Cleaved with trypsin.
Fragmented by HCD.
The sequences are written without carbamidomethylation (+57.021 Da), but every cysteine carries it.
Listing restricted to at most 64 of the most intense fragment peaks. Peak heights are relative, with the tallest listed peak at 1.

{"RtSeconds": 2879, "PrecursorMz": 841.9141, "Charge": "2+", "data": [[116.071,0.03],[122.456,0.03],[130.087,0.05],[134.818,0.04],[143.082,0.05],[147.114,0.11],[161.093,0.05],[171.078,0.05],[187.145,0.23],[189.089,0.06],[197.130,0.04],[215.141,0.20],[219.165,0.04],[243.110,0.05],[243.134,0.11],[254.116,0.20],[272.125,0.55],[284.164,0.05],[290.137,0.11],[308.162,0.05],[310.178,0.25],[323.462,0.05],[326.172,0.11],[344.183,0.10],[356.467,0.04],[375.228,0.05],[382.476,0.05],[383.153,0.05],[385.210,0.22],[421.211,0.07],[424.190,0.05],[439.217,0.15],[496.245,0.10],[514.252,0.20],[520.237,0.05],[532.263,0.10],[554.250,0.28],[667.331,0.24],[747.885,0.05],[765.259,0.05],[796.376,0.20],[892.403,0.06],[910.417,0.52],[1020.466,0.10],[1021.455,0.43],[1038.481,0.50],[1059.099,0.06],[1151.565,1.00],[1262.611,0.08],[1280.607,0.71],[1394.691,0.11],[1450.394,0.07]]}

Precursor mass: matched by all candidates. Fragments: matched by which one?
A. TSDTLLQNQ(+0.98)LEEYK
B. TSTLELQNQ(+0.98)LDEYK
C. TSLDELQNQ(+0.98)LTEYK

(B)
Matched b and y ions by option: 4 for A, 13 for B and 4 for C.

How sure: probable, 95%
Fragment ions: 130.087 = y1-NH3; 147.114 = y1; 161.093 = a2; 171.078 = b2-H2O; 187.145 = TL-CO internal; 189.089 = b2; 197.130 = TL-H2O internal; 215.141 = TL internal; 243.110 = QN internal; 243.134 = LE internal; 272.125 = b3-H2O; 290.137 = b3; 310.178 = y2; 326.172 = TLE-H2O internal; 344.183 = TLE internal; 385.210 = b4-H2O; 421.211 = y3-H2O; 439.217 = y3; 514.252 = b5-H2O; 532.263 = b5; 554.250 = y4; 667.331 = y5; 796.376 = y6; 892.403 = y7-H2O; 910.417 = y7; 1020.466 = y8-H2O; 1021.455 = y8-NH3; 1038.481 = y8; 1151.565 = y9; 1280.607 = y10